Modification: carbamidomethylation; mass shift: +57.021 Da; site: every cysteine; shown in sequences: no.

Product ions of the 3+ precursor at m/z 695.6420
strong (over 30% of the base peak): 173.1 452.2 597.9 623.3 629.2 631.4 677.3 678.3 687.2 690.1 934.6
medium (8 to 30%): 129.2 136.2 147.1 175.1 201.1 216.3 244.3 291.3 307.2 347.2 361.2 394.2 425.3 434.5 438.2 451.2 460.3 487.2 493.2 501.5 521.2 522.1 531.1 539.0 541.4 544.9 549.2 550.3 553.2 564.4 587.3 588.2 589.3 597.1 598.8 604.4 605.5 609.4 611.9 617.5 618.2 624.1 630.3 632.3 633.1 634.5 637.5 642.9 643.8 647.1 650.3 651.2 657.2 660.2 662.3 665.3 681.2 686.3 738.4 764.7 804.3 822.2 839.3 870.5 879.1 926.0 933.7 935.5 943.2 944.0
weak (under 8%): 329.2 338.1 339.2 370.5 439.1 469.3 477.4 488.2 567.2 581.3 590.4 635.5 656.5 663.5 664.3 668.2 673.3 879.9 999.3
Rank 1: TVQNNKHYTCTESQSCK (99%)
Intensity explained: 23%; Backbone bonds with an ion: 10 of 16; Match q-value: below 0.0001; Source protein: Steroidogenic factor 1 (Nr5a1, P33242); Location: 40-56; Protein's organism: Mus musculus
Fragment matches:
136.2	imm(Y)
147.1	y_1
173.1	a_2
201.1	b_2
307.2	y_2
329.2	b_3
394.2	y_3
493.2	b_8²⁺ or b_12³⁺
522.1	y_4 or b_13³⁺
609.4	y_5
629.2	y_15³⁺
690.1	precursor-H2O³⁺
738.4	y_6
764.7	y_12²⁺
839.3	y_7
879.1	y_14²⁺
943.2	y_15²⁺
999.3	y_8

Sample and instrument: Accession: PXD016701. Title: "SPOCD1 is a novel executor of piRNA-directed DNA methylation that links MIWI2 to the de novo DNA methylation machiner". Taxonomy: Mus musculus. The study asks how the piRNA-guided protein MIWI2 directs de novo DNA methylation of young transposable elements in male foetal germ cells. Anti-HA affinity purifications from foetal testes of mice carrying HA-tagged SPOCD1 were compared with the same purification from wild-type testes to find SPOCD1-associated proteins, with lysates treated with benzonase. Sample conditions: material: foetal testis; time: embryonic day 16.5; genotype: wild type; treatment: benzonase; extract: anti-HA immunoprecipitation. The protease used was trypsin. Acquisition details: instrument Orbitrap Fusion Lumos, fragmentation HCD. Fragment m/z values are accurate only to about 0.5.